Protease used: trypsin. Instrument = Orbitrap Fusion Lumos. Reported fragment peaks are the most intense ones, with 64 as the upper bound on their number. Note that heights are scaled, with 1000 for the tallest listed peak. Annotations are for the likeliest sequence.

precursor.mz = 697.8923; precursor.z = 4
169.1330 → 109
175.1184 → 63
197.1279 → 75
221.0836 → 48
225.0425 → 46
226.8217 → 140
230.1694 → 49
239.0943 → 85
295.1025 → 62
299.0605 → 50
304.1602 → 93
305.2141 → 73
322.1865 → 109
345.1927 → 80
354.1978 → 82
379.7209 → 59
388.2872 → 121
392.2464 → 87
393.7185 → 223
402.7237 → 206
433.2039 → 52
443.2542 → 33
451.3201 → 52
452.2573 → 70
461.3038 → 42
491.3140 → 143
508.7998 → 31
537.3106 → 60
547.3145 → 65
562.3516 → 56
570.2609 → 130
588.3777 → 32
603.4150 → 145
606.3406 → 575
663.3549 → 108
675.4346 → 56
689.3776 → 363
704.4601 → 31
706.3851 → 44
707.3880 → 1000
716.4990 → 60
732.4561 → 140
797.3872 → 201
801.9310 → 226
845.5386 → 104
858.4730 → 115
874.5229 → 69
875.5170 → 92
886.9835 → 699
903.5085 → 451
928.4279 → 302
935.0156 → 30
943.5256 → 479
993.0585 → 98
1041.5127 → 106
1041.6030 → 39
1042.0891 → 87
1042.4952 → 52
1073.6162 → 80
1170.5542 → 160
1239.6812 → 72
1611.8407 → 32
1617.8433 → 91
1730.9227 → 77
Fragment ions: 175.1184 = y1 +R | 304.1602 = y2 +E | 433.2039 = y3 +E | 570.2609 = y4 +H | 797.3872 = y6 +VQ | 928.4279 = y7 +M | 1041.5127 = y8 +L | 1170.5542 = y9 +E | 801.9310 = y10^2 +K[TMTpro] | 858.4730 = y11^2 +L | 886.9835 = y12^2 +G | 943.5256 = y13^2 +I | 993.0585 = y14^2 +V | 392.2464 = b1 +[TMTpro]-S | 491.3140 = b2 +V | 606.3406 = b3 +D | 707.3880 = b4 +T | 903.5085 = b6 +PV | 1073.6162 = b8 +IG | 874.5229 = b11^2 +LK[TMTpro]E | 935.0156 = y13-17^2 | 689.3776 = b4-18 | 875.5170 = a6 | 169.1330 = internal PV-28 | 197.1279 = internal PV | 562.3516 = internal K[TMTpro]E | 603.4150 = internal GLK[TMTpro] | 675.4346 = internal LK[TMTpro]E | 716.4990 = internal IGLK[TMTpro] | 732.4561 = internal GLK[TMTpro]E | 305.2141 = whole tag
Suggested sequence: [TMTpro]-SVDTPVIGLK[TMTpro]ELMVQHEER, near certain
PTMs: a TMTpro tag on the N-terminus and a TMTpro tag on K10; Formula: C110[13C]14H208N28[15N]4O37S; Calculated mass: 2787.5450 Da; Error: -1.8 ppm; Explained intensity: 72%; Bond coverage: 17 of 18; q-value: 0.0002; Neutral mass: 2787.540 Da; Order taken from the database: V14-Q15